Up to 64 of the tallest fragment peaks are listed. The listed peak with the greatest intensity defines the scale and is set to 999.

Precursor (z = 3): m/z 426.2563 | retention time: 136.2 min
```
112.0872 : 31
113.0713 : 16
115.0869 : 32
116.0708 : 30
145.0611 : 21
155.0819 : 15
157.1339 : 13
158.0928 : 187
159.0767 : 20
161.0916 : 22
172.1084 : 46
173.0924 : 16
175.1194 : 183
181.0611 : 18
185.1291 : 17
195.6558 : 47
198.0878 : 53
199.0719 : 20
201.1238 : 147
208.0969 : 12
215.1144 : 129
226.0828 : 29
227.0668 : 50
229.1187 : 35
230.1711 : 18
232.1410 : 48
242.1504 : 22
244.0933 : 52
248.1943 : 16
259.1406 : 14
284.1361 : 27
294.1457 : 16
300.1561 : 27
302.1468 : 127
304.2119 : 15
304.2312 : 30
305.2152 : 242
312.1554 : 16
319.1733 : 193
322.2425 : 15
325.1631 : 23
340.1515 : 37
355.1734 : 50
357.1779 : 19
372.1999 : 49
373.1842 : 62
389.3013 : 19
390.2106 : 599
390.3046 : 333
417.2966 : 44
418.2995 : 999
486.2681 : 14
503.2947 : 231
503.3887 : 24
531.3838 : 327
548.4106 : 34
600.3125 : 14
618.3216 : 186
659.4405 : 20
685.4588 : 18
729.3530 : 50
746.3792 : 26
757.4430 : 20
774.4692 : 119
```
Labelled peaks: y1 = 175.1194, y2 = 232.1410, y3 = 319.1733, y4 = 390.2106, y5 = 503.2947, y6 = 618.3216, y7 = 746.3792, b1 = 418.2995, b2 = 531.3838, b3 = 659.4405, b4 = 774.4692, y1-NH3 = 158.0928, y2-NH3 = 215.1144, y3-NH3 = 302.1468, y4-H2O = 372.1999, y4-NH3 = 373.1842, y5-NH3 = 486.2681, y6-H2O = 600.3125, y7-NH3 = 729.3530, b4-NH3 = 757.4430, a1 = 390.3046, a2 = 503.3887, internal-SG = 145.0611, internal-IA-CO = 157.1339, internal-AS = 159.0767, internal-IA = 185.1291, internal-DI-CO = 201.1238, internal-DI = 229.1187, internal-LQ = 242.1504, internal-QD = 244.0933, internal-DIA = 300.1561, internal-LQD = 357.1779, immonium R-NH3 = 112.0872, tag ion = 305.2152
Top hit: (+304.21)-ILQDIASGR
Confidence: 99%
Could also be: none in contention
Elemental formula: C49[13C]7H98N14[15N]2O17 | Explained intensity: 85% | Taxon: Mus musculus | Observed mass: 1275.747 Da | Order not fixed by the main ion series: none

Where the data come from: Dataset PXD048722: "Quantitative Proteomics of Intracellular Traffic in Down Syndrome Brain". Taxon: Mus musculus. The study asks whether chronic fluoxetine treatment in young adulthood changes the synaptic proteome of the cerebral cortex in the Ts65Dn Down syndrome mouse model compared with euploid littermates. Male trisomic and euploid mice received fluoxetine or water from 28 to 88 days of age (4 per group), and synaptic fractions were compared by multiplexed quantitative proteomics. Digested with trypsin. Measured on Orbitrap Fusion.